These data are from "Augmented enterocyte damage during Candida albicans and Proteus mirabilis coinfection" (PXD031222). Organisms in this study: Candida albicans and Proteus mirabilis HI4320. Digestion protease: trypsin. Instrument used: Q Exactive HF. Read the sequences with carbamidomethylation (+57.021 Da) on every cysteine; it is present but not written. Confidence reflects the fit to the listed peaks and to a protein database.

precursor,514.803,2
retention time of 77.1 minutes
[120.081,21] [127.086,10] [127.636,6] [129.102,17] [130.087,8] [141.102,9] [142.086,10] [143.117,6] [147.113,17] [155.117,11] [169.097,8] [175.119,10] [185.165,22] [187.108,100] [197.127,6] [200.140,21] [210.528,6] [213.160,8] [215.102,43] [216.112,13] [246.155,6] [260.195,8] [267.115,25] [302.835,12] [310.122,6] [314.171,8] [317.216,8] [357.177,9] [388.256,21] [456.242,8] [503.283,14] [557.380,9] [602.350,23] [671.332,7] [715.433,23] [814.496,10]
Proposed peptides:
* DVVLVDAGLK (99%)
PTMs: none; Molecular formula: C46H81N11O15; Matched intensity: 62%; Bond coverage: 8 of 9; Source protein: 30S ribosomal protein S1 (rpsA, B4ET27); Taxon: Proteus mirabilis; Observed mass: 1027.591 Da; Residues the ladder does not order: D1-V2
Peak assignments:
[120.081,21](?) [127.086,10](?) [127.636,6](?) [129.102,17](y1-H2O) [130.087,8](y1-NH3) [141.102,9](?) [142.086,10](?) [143.117,6](?) [147.113,17](y1) [155.117,11](?) [169.097,8](?) [175.119,10](?) [185.165,22](VL-CO internal) [187.108,100](a2) [197.127,6](?) [200.140,21](?) [210.528,6](?) [213.160,8](VL internal) [215.102,43](b2) [216.112,13](?) [246.155,6](?) [260.195,8](y2) [267.115,25](?) [302.835,12](?) [310.122,6](?) [314.171,8](b3) [317.216,8](y3) [357.177,9](DAGL internal) [388.256,21](y4) [456.242,8](?) [503.283,14](y5) [557.380,9](?) [602.350,23](y6) [671.332,7](?) [715.433,23](y7) [814.496,10](y8)